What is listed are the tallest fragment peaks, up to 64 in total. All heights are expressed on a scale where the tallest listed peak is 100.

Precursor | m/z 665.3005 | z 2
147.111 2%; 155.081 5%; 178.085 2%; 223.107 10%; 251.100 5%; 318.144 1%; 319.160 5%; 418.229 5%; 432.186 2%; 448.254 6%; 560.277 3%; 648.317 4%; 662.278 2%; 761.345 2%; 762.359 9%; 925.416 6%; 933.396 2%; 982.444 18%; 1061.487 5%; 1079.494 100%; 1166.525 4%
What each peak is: 147.111: y1; 319.160: y3; 418.229: y4; 648.317: y6; 762.359: y7; 925.416: y8; 982.444: y9; 1079.494: y10; 1166.525: y11; 251.100: b2; 1061.487: y10-H2O; 223.107: a2; 155.081: int. PG; 318.144: int. PGY; 432.186: int. PGYN; 662.278: int. PGYNTE
Matches: {"YSPGYNTEVGDK": "almost certain"}
Modifications: none
Chemical formula: C58H84N14O22
Calculated monoisotopic mass: 1328.5885 Da
Taxon: Homo sapiens
Stretches of unproven order: T7-E8, G10-D11

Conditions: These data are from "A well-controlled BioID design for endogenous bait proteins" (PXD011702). Source organism: Homo sapiens. Recorded for this sample: strain: HCT116; material: cells; treatment: doxorubicin and biotin; dose: doxorubicin 1 µM; biotin 50 µM; time: 24 h; medium: McCoy's 5A with dialyzed FBS; extract: streptavidin enrichment of biotinylated proteins. Proteins were digested with trypsin. Instrument of acquisition: Q Exactive. The software merged each recognised isotope cluster into one peak at charge 1.